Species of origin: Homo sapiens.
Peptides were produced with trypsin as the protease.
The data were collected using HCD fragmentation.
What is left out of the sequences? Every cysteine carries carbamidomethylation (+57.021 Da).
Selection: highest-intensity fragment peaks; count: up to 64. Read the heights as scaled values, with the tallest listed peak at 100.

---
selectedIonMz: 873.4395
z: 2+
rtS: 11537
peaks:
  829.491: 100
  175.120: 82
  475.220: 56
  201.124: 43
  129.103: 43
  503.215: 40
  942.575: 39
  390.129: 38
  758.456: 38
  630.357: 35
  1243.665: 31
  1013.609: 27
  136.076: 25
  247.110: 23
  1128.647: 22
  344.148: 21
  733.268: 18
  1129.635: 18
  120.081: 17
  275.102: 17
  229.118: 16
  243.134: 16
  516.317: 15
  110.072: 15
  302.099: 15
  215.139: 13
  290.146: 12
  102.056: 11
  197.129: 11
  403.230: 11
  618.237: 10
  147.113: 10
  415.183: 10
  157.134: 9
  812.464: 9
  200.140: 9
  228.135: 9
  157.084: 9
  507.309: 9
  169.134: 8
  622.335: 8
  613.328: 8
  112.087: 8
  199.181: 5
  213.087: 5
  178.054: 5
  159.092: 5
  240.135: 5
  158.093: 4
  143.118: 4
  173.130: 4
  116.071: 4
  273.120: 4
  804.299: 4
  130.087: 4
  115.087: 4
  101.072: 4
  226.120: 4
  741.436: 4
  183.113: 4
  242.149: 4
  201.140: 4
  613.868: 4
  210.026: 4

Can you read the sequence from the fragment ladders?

The precursor at m/z 873.4395, charge 2+, has a neutral mass of 1744.864 Da.

y ladder, read from the C-terminal end, beginning with water plus a proton (19.018):
y1 175.120: +156.102 = R
y2 290.146: +115.026 = D
y3 403.230: +113.084 = L/I
y4 516.317: +113.087 = L/I
y5 630.357: +114.040 = N
y6 758.456: +128.099 = K
y7 829.491: +71.035 = A
y8 942.575: +113.084 = L/I
y9 1013.609: +71.034 = A
y10 1128.647: +115.038 = D
y11 1243.665: +115.018 = D
Subtracting the last y ion from MH+: 502.21 = an unassigned stretch

b ladder (N-terminus first), start = proton (1.007):
b? 275.102: +274.095 = an unassigned stretch
b? 390.129: +115.027 = D
b? 503.215: +113.086 = L/I
b? 618.237: +115.022 = D
b? 733.268: +115.031 = D
b? 804.299: +71.031 = A

That gives [gap 274.095]DLDDALAKNLLDR; these steps do not settle the rest. Each L may be isoleucine.

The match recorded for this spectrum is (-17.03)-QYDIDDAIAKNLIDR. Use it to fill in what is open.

274.095 Da is (-17.03)-QY, whose residues add up to 274.095.
The peptide's calculated mass is 1744.863 Da.

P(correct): 99%
Explained peaks: 101.072 Q immonium, 112.087 R-17 immonium, 136.076 Y immonium, 158.093 y1-17, 175.120 y1, 200.140 int AK, 201.124 int DI-28, 228.135 int NL, 229.118 int DI, 247.110 a2, 273.120 y2-17, 275.102 b2, 290.146 y2, 302.099 int DDA, 344.148 int DID, 390.129 b3, 403.230 y3, 415.183 int IDDA, 475.220 a4, 503.215 b4, 507.309 y9^2, 516.317 y4, 613.328 y5-17, 618.237 b5, 622.335 y11^2, 630.357 y5, 733.268 b6, 758.456 y6, 804.299 b7, 812.464 y7-17, 829.491 y7, 942.575 y8, 1013.609 y9, 1128.647 y10, 1243.665 y11